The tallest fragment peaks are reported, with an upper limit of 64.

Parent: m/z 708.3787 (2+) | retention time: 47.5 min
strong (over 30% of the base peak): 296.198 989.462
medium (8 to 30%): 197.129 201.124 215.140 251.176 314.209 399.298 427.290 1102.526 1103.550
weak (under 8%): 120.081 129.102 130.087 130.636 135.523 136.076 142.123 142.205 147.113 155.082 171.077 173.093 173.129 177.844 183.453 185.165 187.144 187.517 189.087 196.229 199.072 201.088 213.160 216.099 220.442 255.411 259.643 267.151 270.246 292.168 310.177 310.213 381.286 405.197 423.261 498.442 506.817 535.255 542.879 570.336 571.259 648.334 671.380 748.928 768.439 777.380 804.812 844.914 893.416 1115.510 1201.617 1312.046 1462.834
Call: LTVLPDEIC(cam)N(deam)LK (0.99)
Error: +3.6 ppm
Bonds covered: 7 of 11
Protein match: Leucine-rich repeat-containing protein 57 (LRRC57, Q8N9N7)
Precursor neutral mass: 1414.743 Da
Residues the ladder does not order: L1-T2, P5-D6, C9-L11
Fragment assignments: 129.10 = y1-H2O, 130.09 = y1-NH3, 147.11 = y1, 173.13 = internal TV-CO, 185.17 = internal VL-CO, 187.14 = a2, 197.13 = b2-H2O, 201.12 = internal TV, 213.16 = internal VL, 215.14 = b2, 296.20 = b3-H2O, 310.21 = internal VLP, 314.21 = b3, 399.30 = a4, 427.29 = b4, 535.26 = y4, 648.33 = y5, 777.38 = y6, 989.46 = y8, 1201.62 = y10

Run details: The origin of the sample is Homo sapiens. Proteolysis was carried out with trypsin. Tandem mass spectra were obtained by HCD.